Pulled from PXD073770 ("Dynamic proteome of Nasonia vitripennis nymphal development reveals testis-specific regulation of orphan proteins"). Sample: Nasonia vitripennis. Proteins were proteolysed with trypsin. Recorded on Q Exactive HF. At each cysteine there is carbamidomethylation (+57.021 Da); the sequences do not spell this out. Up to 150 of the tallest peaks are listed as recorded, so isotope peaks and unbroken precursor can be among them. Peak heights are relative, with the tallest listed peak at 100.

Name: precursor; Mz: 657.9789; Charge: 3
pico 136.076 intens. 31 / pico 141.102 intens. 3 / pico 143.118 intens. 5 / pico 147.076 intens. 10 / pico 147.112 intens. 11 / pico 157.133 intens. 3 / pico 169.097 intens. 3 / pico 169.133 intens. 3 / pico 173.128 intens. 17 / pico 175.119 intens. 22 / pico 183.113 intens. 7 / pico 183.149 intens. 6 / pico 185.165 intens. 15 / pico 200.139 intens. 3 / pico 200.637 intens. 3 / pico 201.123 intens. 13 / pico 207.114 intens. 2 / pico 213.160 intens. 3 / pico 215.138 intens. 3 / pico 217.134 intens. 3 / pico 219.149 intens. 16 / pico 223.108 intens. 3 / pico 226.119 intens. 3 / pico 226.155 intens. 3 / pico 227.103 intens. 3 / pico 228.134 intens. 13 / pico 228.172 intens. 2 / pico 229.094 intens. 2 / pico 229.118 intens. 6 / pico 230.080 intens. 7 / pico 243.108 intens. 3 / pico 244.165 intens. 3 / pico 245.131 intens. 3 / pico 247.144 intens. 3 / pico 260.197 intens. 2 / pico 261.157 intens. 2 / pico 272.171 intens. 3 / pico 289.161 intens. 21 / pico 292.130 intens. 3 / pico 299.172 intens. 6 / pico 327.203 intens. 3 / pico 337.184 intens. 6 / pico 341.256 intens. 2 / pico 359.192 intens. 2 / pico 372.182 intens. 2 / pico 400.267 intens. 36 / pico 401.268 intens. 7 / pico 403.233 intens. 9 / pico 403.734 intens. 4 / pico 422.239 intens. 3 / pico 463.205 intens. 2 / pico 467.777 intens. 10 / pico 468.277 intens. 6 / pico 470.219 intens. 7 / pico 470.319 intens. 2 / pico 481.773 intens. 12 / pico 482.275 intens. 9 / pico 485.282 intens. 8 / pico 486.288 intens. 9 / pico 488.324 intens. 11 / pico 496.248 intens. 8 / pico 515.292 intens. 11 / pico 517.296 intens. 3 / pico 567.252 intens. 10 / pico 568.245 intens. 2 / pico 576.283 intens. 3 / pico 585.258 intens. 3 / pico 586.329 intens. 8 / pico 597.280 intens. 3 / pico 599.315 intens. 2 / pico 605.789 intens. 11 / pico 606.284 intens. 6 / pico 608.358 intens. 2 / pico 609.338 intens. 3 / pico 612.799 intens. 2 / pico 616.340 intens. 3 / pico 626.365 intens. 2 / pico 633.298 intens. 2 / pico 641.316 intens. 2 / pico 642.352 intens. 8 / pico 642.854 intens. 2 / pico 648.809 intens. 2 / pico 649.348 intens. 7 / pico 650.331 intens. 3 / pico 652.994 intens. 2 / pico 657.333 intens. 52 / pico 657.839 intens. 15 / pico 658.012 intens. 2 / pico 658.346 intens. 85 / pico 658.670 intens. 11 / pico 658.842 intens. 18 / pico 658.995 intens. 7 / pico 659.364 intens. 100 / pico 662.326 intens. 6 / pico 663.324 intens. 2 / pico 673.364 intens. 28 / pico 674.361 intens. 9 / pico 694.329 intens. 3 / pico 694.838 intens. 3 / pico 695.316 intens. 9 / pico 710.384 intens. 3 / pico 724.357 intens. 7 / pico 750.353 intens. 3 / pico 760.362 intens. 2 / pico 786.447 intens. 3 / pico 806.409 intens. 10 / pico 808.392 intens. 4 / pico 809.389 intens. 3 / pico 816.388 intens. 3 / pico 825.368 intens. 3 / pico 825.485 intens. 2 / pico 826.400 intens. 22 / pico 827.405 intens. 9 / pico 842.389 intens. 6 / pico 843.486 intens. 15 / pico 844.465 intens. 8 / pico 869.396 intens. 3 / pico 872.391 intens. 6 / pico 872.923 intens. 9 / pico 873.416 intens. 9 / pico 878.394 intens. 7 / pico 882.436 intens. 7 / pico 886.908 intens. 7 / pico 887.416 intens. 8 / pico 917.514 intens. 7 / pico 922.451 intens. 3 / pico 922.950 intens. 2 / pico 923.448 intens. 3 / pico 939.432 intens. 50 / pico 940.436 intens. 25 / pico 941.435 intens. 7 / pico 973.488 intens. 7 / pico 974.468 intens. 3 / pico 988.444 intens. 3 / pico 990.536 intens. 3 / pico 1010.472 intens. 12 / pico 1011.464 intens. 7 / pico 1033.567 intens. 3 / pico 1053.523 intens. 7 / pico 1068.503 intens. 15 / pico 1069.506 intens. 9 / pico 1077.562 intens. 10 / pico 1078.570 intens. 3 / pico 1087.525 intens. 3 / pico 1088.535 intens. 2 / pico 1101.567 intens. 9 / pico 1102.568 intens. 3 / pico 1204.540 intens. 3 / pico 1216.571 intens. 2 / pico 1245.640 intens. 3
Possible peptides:
#1 LDNNQYM(+15.99)SFGLSADPKR (prob. 99%)
PTMs: oxidation on M7 | Molecular formula: C84H130N24O29S | Calculated mass: 1970.9156 Da | Error: -0.4 ppm | Matched intensity: 17% | Cleavages seen: 12 of 16 | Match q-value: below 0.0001 | Species: Nasonia vitripennis
Ions assigned: {"136.076": "imm. Y", "175.119": "y_1+", "200.637": "y_3++", "201.123": "a_2+", "229.118": "b_2+", "292.130": "int SFG", "337.184": "y_6++", "400.267": "y_3+", "401.268": "y_3+ 13C", "422.239": "y_8++", "515.292": "y_4+", "567.252": "b_5-H2O+", "585.258": "b_5+", "586.329": "y_5+", "612.799": "y_11++", "673.364": "y_6+", "694.329": "y_12++", "786.447": "y_7+", "990.536": "y_9+", "1077.562": "y_10+", "1078.570": "y_10+ 13C"}